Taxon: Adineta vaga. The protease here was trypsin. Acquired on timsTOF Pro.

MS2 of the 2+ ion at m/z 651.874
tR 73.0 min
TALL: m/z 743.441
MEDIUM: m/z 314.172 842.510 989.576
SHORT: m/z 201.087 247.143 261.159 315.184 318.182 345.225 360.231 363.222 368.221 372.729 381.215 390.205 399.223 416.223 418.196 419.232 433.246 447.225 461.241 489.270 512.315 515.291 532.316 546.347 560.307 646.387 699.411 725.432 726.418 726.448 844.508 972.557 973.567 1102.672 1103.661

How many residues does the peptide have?
Residues: 12.

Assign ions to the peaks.
345.225  y(3) +IGR
646.387  y(6) +TSL
743.441  y(7) +P
842.510  y(8) +V
989.576  y(9) +F
1102.672  y(10) +I
201.087  b(2) +AE
314.172  b(3) +I
461.241  b(4) +F
560.307  b(5) +V
315.184  y(6)-NH3++
725.432  y(7)-H2O
726.418  y(7)-NH3
363.222  y(7)-H2O++
972.557  y(9)-NH3
433.246  a(4)
532.316  a(5)
247.143  int FV
261.159  int IF
360.231  int IFV
390.205  int EIF
399.223  int PTSL
489.270  int EIFV

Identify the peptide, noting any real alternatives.
AEIFVPTSLIGR [0.99]

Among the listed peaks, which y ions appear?
y3, y6, y7, y8, y9 and y10.

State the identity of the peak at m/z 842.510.
m/z 842.510 = y(8); the last 8 residues (VPTSLIGR), charge 1+.

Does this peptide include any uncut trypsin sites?
No site was missed.